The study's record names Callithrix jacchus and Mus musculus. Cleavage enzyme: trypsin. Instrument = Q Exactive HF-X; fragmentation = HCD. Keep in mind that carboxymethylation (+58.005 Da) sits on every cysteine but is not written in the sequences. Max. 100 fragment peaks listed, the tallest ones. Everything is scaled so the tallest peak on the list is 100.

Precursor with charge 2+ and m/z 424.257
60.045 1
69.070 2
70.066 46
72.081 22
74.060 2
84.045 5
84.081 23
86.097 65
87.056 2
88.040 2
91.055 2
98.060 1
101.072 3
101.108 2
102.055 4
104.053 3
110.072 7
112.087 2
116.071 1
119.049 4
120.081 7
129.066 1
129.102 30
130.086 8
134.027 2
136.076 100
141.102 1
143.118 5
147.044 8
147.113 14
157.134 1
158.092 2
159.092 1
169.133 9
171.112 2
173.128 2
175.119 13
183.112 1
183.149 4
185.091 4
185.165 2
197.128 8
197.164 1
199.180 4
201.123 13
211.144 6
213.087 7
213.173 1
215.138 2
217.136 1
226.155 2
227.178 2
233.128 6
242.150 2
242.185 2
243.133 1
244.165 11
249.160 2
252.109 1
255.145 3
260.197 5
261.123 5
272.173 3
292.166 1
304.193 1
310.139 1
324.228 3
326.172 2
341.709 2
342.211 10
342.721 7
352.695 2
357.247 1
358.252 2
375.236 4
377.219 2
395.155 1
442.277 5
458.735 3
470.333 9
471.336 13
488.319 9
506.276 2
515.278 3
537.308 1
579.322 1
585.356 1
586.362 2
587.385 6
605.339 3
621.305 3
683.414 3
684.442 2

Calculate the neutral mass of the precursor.
Computed: 846.499 Da. Method: (m/z − 1.00728) × 2.

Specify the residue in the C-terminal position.
The residue is arginine (R).

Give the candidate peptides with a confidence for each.
YPVLLSR (almost certain)

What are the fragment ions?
[(175.12, "y1"), (375.24, "y3"), (488.32, "y4"), (587.39, "y5"), (684.44, "y6"), (342.72, "y6^2"), (261.12, "b2"), (586.36, "b5"), (158.09, "y1-NH3"), (233.13, "a2"), (169.13, "PV-CO internal"), (173.13, "LS-CO internal"), (183.11, "LS-H2O internal"), (197.13, "PV internal"), (201.12, "LS internal"), (60.05, "immonium S"), (70.07, "immonium P"), (72.08, "immonium V"), (86.10, "immonium L/I"), (112.09, "immonium R-NH3"), (136.08, "immonium Y")]

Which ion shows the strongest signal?
The annotation at m/z 136.076 is immonium Y, which stands for the immonium ion of tyrosine.

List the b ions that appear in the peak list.
b2 and b5.

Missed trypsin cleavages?
No.

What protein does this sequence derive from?
Rho guanine nucleotide exchange factor 2 (ARHGEF2, F7IDW5, Callithrix jacchus), residues 535 to 541.